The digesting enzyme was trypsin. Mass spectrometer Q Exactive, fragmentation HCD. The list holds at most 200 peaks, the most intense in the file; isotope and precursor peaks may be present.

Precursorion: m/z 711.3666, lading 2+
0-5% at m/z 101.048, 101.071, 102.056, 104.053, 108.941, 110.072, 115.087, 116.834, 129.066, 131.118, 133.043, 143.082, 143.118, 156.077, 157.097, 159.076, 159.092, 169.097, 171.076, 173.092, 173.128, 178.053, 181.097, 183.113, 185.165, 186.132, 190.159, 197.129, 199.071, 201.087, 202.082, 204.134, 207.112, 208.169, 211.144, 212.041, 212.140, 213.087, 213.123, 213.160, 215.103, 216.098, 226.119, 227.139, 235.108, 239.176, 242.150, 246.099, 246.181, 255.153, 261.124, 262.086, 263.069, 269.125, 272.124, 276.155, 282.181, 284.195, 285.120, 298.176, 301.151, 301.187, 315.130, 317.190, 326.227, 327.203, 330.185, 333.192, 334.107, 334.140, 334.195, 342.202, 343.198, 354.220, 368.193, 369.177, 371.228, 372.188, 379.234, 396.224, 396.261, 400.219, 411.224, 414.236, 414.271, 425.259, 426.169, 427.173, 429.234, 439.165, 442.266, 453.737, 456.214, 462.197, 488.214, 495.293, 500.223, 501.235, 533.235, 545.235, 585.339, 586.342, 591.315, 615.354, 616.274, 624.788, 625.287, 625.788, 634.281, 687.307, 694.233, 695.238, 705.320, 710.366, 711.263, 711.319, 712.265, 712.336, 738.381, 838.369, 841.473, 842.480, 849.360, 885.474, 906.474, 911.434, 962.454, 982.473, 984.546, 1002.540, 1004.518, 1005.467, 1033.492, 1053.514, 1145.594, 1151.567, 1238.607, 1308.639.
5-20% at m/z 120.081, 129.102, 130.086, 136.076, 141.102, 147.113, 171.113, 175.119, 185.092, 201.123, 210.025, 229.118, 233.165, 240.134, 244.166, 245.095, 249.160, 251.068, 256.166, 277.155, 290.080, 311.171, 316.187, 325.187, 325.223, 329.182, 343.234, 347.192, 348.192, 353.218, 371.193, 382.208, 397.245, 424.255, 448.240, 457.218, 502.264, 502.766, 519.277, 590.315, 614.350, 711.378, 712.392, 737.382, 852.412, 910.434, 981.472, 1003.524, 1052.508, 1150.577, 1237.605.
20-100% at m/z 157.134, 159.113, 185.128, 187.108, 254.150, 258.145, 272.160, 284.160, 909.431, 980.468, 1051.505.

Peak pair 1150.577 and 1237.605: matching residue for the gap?
Delta = 87.028; match: serine (S) (residue mass 87.032).

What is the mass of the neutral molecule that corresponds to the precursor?
Neutral mass: 1420.719 Da; formula: (m/z − 1.00728) × 2.

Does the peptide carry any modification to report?
The answer is no.

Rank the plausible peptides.
LASVAAGDFAATAEK (confidence 99%)

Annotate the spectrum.
1051.505: y11; 980.468: y10; 909.431: y9; 254.150: b3-H2O; 185.128: b2; 187.108: SV internal; 157.134: a2; 272.160: b3; 159.113: SV-CO internal; 258.145: y2-H2O; 353.218: b4-H2O; 1052.508: y11 iso1; 981.472: y10 iso1; 329.182: y3-H2O; 129.102: y1-H2O; 448.240: y4; 737.382: y7; 147.113: y1; 910.434: y9 iso1; 519.277: y5; 1237.605: y13; 424.255: b5-H2O; 590.315: y6; 120.081: imm F; 347.192: y3; 343.234: a4; 852.412: y8; 244.166: a3; 1150.577: y12; 171.113: VA internal; 130.086: y1-NH3; 242.150: VAA internal; 371.228: b4; 442.266: b5; 414.271: a5; 143.082: AA internal; 1053.514: y11 iso2; 495.293: b6-H2O; 982.473: y10 iso2; 276.155: y2; 159.076: AS internal; 1238.607: y13 iso1; 102.056: imm E; 169.097: SV-H2O internal; 115.087: AA-CO internal; 738.381: y7 iso1; 143.118: VA-CO internal; 255.153: b3-H2O iso1; 425.259: b5-H2O iso1; 186.132: b2 iso1; 911.434: y9 iso2; 354.220: b4-H2O iso1; 315.130: AAGD internal; 1033.492: y11-H2O; 173.092: AT internal; 101.071: AG-CO internal; 330.185: y3-H2O iso1; 334.140: DFA internal; 962.454: y10-H2O; 1308.639: y14; 129.066: AG internal; 201.087: AE internal; 591.315: y6 iso1

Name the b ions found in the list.
b2, b3, b4 and b5.

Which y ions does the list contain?
y1, y2, y3, y4, y5, y6, y7, y8, y9, y10, y11, y12, y13 and y14.

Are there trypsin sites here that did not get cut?
No.